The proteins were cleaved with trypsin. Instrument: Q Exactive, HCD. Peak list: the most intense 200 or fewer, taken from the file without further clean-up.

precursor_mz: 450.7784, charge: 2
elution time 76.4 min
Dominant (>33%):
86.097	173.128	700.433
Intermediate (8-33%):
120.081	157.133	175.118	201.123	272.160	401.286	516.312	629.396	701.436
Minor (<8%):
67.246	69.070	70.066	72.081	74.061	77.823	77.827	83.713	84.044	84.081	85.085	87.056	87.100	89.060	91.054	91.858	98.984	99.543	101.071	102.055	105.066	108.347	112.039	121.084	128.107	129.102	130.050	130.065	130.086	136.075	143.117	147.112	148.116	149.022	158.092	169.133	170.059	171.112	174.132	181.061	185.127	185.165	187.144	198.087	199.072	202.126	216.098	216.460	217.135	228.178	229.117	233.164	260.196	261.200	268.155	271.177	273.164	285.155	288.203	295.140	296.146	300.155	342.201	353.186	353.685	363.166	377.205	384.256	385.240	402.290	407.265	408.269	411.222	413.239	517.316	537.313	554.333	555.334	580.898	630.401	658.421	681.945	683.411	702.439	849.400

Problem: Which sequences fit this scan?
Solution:
1. SLAIDLIR, probability 99%

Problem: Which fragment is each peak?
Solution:
ion	m/z
imm L/I	86.097
imm L/I 13C	87.100
internal LA-CO	157.133
y1-NH3	158.092
a2	173.128
a2 13C	174.132
y1	175.118
internal LA	185.127
b2	201.123
b2 13C	202.126
internal ID	229.117
y2-NH3	271.177
b3	272.160
b3 13C	273.164
y2	288.203
internal AID	300.155
internal IDL	342.201
y3-NH3	384.256
b4	385.240
y3	401.286
y3 13C	402.290
y7++	407.265
internal LAID	413.239
y4	516.312
y4 13C	517.316
y5	629.396
y5 13C	630.401
y6-NH3	683.411
y6	700.433
y6 13C	701.436
y6 13C2	702.439

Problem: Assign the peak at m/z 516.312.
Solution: For m/z 516.312, the assignment is y4: the last 4 residues (DLIR), charge 1+.

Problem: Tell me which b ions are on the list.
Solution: b2, b3 and b4.

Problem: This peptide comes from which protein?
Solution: Eukaryotic translation initiation factor 3 subunit J (HCR1, Q05775), residues 175 to 182.

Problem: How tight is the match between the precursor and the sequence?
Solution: Calculation gives m/z 450.7793, hence an error of -2.0 ppm.